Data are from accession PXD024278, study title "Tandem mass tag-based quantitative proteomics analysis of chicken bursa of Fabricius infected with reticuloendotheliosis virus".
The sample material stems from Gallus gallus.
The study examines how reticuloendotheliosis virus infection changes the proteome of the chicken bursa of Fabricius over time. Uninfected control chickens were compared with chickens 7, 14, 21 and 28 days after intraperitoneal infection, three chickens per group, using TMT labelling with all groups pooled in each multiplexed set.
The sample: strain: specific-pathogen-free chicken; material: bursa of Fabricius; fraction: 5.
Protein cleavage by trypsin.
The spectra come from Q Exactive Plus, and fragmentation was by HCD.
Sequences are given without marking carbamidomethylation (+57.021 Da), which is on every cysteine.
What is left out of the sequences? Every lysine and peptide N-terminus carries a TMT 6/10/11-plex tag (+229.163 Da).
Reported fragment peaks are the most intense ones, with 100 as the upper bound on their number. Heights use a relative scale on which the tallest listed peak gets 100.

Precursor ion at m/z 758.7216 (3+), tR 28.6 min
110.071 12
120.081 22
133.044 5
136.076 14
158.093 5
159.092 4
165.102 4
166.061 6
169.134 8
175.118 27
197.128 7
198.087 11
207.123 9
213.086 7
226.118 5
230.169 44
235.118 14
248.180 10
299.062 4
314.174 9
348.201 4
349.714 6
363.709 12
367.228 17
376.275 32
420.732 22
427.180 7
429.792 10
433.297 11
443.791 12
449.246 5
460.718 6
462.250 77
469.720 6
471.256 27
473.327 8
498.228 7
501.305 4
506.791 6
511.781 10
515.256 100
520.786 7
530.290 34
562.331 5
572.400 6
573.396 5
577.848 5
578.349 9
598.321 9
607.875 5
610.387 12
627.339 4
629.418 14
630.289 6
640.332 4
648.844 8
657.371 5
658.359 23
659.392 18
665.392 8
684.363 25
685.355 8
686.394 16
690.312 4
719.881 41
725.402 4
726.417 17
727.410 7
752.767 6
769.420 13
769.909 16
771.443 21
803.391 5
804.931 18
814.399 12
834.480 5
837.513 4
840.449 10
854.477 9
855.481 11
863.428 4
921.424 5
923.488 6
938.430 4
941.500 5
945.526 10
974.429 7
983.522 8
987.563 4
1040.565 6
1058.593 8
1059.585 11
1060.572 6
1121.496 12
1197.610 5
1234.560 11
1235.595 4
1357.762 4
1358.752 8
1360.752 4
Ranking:
* HYPVNTVIFCALDPQDR - firm
Chemical formula: C99[13C]4H157N26[15N]O29S
Calculated mass: 2273.1466 Da
Mass error: -1.6 ppm
Cleavages seen: 13 of 16
Protein match: Tensin 3 (TNS3, A0A8V0Y2S7)
Residues: 1514-1530
Annotated peaks:
  515.256 y4
  462.250 b6-18^2
  230.169 intact tag
  530.290 b2
  175.118 y1
  471.256 b6^2
  420.732 b5^2
  120.081 immonium F
  726.417 b4
  367.228 b1
  136.076 immonium Y
  814.399 y7
  1121.496 y9
  363.709 b4^2
  110.071 immonium H
  840.449 b5
  511.781 b7-18^2
  314.174 b3^2
  169.134 internal-PV-28
  520.786 b7^2
  197.128 internal-PV
  498.228 y4-17
  974.429 y8
  213.086 internal-DP
  630.289 y5
  923.488 b6-18
  1040.565 b7
  226.118 internal-PQ
  158.093 y1-17
  133.044 immonium C(cam)
  941.500 b6
  627.339 b3